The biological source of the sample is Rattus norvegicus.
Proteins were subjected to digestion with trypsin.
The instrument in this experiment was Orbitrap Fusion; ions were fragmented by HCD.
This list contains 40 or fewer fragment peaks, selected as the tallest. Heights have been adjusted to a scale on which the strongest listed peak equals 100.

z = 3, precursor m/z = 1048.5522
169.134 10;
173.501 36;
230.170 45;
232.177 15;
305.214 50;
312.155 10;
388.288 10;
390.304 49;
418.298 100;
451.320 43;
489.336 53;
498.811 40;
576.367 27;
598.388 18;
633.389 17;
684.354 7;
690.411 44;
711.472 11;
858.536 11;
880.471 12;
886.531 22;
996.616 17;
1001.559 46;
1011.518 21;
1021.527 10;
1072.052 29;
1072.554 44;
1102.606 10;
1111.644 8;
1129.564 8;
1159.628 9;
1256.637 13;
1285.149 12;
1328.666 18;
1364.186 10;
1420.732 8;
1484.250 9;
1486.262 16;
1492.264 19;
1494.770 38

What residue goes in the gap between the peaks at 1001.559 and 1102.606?
Taking the difference yields 101.047, in agreement with threonine (T), residue mass 101.048.

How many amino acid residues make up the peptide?
It contains 23 residues.

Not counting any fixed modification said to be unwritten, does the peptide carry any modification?
Yes: a TMTpro tag on the N-terminus and a TMTpro tag on K23.

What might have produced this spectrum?
(tmtpro)-LASGGPVDTGPEYQQEVDRELFK(tmtpro)
Confidence: confident, 99%

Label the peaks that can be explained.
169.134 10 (n/a);
173.501 36 (n/a);
230.170 45 (n/a);
232.177 15 (n/a);
305.214 50 (whole tag);
312.155 10 (internal-PVD);
388.288 10 (n/a);
390.304 49 (a1);
418.298 100 (b1);
451.320 43 (y1);
489.336 53 (b2);
498.811 40 (y5(2+));
576.367 27 (b3);
598.388 18 (y2);
633.389 17 (b4);
684.354 7 (n/a);
690.411 44 (b5);
711.472 11 (y3);
858.536 11 (a7);
880.471 12 (n/a);
886.531 22 (b7);
996.616 17 (y5);
1001.559 46 (b8);
1011.518 21 (n/a);
1021.527 10 (y14(2+));
1072.052 29 (y15(2+));
1072.554 44 (y15(2+) M+1);
1102.606 10 (b9);
1111.644 8 (y6);
1129.564 8 (y16(2+));
1159.628 9 (b10);
1256.637 13 (n/a);
1285.149 12 (n/a);
1328.666 18 (n/a);
1364.186 10 (n/a);
1420.732 8 (n/a);
1484.250 9 (n/a);
1486.262 16 (n/a);
1492.264 19 (n/a);
1494.770 38 (n/a)

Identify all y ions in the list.
y1, y2, y3, y5, y6, y14, y15 and y16.